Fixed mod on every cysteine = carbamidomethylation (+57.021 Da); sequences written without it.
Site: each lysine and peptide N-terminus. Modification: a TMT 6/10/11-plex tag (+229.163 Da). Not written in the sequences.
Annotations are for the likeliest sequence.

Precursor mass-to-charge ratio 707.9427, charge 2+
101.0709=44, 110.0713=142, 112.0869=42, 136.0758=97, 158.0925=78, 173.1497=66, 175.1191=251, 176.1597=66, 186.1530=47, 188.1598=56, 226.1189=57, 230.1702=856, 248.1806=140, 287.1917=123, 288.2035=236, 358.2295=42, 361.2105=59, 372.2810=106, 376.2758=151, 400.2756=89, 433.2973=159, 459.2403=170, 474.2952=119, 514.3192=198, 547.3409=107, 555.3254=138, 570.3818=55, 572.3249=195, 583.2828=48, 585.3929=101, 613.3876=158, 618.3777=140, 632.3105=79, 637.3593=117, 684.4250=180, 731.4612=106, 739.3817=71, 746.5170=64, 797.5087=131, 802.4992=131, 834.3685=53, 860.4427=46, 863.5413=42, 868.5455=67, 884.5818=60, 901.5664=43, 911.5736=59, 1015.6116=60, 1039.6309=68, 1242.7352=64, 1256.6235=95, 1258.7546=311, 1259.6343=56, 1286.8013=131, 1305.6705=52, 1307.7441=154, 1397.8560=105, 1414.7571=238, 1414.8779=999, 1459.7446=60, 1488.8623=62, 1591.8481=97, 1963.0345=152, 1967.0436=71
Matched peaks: 376.2758 y1 +K; 433.2973 y2 +G; 547.3409 y3 +N; 618.3777 y4 +A; 731.4612 y5 +L; 802.4992 y6 +A; 901.5664 y7 +V; 1015.6116 y8 +N; 287.1917 b1 +G; 400.2756 b2 +I; 514.3192 b3 +N; 613.3876 b4 +V; 684.4250 b5 +A; 797.5087 b6 +L; 868.5455 b7 +A; 372.2810 a2; 585.3929 a4; 1414.8779 prec; 230.1702 whole tag
Matches:
1. GINVALANGK 0.99
Mods: only the fixed ones
Formula: C57[13C]8H113N15[15N]2O17
Mass error: -0.1 ppm
Intensity explained: 47%
Bond coverage: 9 of 9
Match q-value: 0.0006
Organism: Homo sapiens
Precursor neutral mass: 1413.871 Da
Order not fixed by the main ion series: none

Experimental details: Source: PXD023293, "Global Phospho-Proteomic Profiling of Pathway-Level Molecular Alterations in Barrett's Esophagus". The specimen is from Homo sapiens. Sample conditions: material: esophageal biopsy; multiplexed: Barrett's esophagus, paired adjacent normal and non-Barrett's control biopsies. Digestion enzyme: trypsin. Mass spectrometer: Q Exactive HF-X. Peaks come from MaxQuant's processed lists, in which most multiply charged fragments are given as 1+.